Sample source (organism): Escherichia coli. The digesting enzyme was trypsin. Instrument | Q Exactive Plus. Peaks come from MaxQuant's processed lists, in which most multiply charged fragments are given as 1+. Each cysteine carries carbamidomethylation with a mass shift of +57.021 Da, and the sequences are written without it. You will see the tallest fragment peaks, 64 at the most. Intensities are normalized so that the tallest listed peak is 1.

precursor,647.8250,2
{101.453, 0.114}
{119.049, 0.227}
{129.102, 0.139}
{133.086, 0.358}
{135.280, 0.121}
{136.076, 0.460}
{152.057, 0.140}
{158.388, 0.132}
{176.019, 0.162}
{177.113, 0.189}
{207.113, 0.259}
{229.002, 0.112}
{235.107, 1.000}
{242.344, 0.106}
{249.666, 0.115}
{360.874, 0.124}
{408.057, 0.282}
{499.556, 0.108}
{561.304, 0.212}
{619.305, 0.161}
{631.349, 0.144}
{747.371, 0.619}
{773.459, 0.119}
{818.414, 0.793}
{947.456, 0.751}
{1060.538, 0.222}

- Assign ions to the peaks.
  747.371 is y6, 818.414 is y7 +A, 947.456 is y8 +E, 1060.538 is y9 +L, 235.107 is b2 +YA, 207.113 is a2, 136.076 is imm(Y)

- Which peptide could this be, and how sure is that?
  YALEAWSDALR - confident, 99%